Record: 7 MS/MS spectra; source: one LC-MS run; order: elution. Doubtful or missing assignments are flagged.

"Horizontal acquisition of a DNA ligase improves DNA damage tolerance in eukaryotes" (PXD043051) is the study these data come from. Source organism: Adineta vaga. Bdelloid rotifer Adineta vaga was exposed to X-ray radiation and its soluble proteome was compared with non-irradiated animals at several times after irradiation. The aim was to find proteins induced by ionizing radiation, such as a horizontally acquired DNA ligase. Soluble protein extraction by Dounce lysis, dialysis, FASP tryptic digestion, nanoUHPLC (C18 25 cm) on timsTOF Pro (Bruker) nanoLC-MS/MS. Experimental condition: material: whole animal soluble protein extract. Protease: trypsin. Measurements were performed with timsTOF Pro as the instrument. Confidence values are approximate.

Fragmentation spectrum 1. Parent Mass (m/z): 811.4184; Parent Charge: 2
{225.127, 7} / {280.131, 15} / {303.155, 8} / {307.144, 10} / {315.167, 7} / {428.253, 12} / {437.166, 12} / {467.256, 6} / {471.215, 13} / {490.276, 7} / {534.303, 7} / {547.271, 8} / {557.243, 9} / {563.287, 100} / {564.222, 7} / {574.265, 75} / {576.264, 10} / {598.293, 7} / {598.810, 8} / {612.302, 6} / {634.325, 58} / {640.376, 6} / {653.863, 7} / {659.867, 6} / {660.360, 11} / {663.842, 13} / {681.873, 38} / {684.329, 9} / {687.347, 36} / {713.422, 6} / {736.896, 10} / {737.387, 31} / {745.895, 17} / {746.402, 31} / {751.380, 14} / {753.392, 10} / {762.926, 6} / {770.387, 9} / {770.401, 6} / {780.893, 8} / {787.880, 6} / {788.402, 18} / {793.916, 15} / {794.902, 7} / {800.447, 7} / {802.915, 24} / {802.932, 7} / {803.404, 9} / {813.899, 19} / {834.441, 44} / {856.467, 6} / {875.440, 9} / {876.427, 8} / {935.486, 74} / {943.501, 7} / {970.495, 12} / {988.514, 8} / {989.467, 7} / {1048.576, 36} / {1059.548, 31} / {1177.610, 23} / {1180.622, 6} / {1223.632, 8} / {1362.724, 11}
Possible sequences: {"MQK(+57.02)EITSLAPSTMK": "75%", "none of these": "25%"}
Measured neutral mass: 1620.822 Da
Explained peaks: {"315.167": "internal K(+57.02)E", "428.253": "internal K(+57.02)EI", "557.243": "b4-NH3", "563.287": "y5", "574.265": "b4", "634.325": "y6", "663.842": "b12-H2O++", "681.873": "y12++", "687.347": "b5", "736.896": "y13-H2O++", "737.387": "y13-NH3++", "745.895": "y13++", "746.402": "y13++ isotope", "770.387": "b6-H2O", "788.402": "b6", "802.915": "prec-NH3++", "834.441": "y8", "875.440": "b7", "935.486": "y9", "970.495": "b8-H2O", "988.514": "b8", "1048.576": "y10", "1059.548": "b9", "1177.610": "y11", "1362.724": "y12"}

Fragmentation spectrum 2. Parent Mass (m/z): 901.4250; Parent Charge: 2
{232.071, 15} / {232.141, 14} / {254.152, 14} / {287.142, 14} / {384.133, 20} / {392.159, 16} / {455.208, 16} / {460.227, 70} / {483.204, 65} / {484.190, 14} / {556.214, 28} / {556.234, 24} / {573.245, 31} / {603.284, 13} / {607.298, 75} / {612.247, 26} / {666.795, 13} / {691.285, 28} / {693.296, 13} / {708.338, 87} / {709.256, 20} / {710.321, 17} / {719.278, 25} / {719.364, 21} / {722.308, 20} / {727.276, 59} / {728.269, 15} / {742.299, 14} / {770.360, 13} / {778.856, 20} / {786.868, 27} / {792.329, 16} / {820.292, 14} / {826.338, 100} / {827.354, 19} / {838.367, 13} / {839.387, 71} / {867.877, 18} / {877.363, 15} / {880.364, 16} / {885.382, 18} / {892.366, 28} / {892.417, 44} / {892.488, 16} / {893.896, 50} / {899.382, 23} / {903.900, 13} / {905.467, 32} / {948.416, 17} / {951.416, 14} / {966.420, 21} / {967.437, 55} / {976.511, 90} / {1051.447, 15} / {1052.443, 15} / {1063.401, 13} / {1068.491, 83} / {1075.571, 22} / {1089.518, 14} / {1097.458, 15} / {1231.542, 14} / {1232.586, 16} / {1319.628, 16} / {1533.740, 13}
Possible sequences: no peptide assigned
Measured neutral mass: 1800.835 Da

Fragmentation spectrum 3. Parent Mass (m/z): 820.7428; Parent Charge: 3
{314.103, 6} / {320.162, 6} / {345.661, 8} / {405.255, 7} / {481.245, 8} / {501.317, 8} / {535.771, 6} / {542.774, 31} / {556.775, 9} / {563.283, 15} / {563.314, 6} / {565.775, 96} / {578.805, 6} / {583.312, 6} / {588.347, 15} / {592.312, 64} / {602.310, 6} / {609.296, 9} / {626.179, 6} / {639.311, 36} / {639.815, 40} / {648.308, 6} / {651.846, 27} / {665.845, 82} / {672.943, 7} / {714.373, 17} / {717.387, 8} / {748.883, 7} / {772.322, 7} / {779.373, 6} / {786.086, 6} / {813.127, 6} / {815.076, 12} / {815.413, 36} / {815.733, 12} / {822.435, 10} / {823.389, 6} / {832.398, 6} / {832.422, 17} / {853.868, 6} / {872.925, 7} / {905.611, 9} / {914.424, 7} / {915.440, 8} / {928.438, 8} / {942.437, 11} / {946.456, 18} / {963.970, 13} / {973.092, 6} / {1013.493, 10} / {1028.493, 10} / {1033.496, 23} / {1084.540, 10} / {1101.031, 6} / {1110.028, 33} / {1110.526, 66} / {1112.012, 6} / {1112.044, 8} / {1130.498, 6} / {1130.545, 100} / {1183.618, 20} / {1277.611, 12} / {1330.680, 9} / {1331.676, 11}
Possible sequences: unidentified
Measured neutral mass: 2459.207 Da

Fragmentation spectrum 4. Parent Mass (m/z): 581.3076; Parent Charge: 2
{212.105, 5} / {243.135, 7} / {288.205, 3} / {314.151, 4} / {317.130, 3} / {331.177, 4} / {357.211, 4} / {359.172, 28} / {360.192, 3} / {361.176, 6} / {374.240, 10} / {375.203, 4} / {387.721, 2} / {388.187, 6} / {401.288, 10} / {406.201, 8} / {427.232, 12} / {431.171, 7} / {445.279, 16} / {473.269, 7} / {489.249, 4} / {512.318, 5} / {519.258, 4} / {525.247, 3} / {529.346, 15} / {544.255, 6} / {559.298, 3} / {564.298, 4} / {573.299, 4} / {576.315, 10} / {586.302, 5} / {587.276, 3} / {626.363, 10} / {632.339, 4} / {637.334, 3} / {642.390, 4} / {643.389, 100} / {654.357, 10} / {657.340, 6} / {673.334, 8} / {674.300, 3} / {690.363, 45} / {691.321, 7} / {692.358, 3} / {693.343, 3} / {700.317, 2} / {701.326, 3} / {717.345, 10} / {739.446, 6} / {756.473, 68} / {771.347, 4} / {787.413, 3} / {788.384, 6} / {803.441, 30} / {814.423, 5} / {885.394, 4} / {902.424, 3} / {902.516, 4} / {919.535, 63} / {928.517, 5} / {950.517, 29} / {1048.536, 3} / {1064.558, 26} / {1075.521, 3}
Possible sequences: {"PNFINMANLK": "99%"}
Mods: none
Elemental formula: C52H84N14O14S
Bond coverage: 8 of 9
Measured neutral mass: 1160.601 Da
Explained peaks: {"212.105": "b2", "317.130": "internal NMA", "331.177": "a3", "357.211": "y3-NH3", "359.172": "b3", "374.240": "y3", "375.203": "internal NFI", "431.171": "internal NMAN", "445.279": "y4", "489.249": "internal NFIN", "559.298": "y5-NH3", "576.315": "y5", "586.302": "b5", "673.334": "y6-NH3", "690.363": "y6", "700.317": "b6-NH3", "717.345": "b6", "771.347": "b7-NH3", "788.384": "b7", "803.441": "y7", "885.394": "b8-NH3", "902.424": "b8", "950.517": "y8", "1064.558": "y9"}

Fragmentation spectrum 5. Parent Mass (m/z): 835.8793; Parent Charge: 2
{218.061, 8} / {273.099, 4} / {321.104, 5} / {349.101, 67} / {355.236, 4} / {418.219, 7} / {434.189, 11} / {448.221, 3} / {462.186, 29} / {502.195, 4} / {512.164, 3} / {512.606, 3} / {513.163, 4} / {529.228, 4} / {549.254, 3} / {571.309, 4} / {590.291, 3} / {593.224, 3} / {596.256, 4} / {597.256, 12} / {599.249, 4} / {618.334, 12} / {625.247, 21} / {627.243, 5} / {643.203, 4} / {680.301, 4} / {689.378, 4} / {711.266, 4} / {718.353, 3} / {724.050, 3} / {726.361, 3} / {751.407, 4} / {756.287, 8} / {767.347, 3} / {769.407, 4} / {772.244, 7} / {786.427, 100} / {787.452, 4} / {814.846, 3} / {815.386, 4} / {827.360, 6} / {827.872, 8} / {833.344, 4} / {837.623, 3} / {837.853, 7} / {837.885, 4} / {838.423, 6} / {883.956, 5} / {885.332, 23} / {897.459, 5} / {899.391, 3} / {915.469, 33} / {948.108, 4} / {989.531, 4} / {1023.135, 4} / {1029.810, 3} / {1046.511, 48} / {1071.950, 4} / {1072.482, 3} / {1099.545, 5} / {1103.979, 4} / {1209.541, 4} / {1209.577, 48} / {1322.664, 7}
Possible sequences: {"C(+57.02)GMIYMEPASLGWR": "99%"}
Mods: carbamidomethylation on C1
Elemental formula: C73H111N19O20S3
Bond coverage: 9 of 13
Measured neutral mass: 1669.744 Da
Explained peaks: {"218.061": "b2", "321.104": "a3", "349.101": "b3", "418.219": "y3", "434.189": "a4", "462.186": "b4", "597.256": "a5", "618.334": "y5", "625.247": "b5", "689.378": "y6", "718.353": "y12-H2O++", "756.287": "b6", "769.407": "y7-NH3", "786.427": "y7", "827.360": "prec-NH3++", "885.332": "b7", "897.459": "y8-H2O", "915.469": "y8", "1046.511": "y9", "1209.577": "y10", "1322.664": "y11"}

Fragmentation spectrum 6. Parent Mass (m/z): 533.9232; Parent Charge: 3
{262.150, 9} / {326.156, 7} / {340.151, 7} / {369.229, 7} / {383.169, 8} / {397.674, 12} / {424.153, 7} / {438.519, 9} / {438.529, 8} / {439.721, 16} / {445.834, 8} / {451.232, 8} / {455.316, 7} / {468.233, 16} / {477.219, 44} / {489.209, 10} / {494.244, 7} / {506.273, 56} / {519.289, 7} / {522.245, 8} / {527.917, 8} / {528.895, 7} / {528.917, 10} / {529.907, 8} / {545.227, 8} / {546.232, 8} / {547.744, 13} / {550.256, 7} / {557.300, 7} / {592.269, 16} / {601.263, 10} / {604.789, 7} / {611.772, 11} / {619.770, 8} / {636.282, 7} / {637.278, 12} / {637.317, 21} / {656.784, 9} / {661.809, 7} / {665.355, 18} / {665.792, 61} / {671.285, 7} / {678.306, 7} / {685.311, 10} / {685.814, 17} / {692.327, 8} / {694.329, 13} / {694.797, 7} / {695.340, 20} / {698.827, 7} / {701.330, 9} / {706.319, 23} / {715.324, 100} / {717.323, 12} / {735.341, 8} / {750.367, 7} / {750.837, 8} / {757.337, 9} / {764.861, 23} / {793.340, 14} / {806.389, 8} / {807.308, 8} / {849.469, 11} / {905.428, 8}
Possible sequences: {"AVVELENIGMPFSR + a calcium ion in place of two protons (+37.947 Da) (site open)": "90%"}
Measured neutral mass: 1598.748 Da
Explained peaks: {"262.150": "y2", "477.219": "y12+++", "506.273": "y4", "527.917": "prec-H2O+++", "592.269": "y10-H2O++", "601.263": "y10++", "637.317": "y5", "656.784": "y11-H2O++", "665.792": "y11++", "694.329": "y6", "706.319": "y12-H2O++", "715.324": "y12++", "764.861": "y13++", "793.340": "b7"}

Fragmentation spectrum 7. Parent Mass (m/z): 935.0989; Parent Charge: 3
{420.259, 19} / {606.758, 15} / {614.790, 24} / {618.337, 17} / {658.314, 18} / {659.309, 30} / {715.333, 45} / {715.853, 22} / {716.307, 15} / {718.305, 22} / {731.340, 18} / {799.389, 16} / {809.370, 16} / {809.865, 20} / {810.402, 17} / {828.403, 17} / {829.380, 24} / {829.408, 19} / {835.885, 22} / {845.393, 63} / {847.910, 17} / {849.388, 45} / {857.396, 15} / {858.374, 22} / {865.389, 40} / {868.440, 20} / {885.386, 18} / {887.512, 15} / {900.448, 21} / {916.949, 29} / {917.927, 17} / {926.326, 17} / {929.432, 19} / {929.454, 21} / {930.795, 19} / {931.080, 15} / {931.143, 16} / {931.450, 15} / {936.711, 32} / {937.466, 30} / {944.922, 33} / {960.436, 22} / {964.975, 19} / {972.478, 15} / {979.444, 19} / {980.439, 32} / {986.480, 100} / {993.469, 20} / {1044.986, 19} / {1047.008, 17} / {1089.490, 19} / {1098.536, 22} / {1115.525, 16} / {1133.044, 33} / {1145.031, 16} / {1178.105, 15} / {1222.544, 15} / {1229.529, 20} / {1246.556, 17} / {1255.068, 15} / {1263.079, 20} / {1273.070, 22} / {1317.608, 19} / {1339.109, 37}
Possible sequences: no reliable match
Measured neutral mass: 2802.275 Da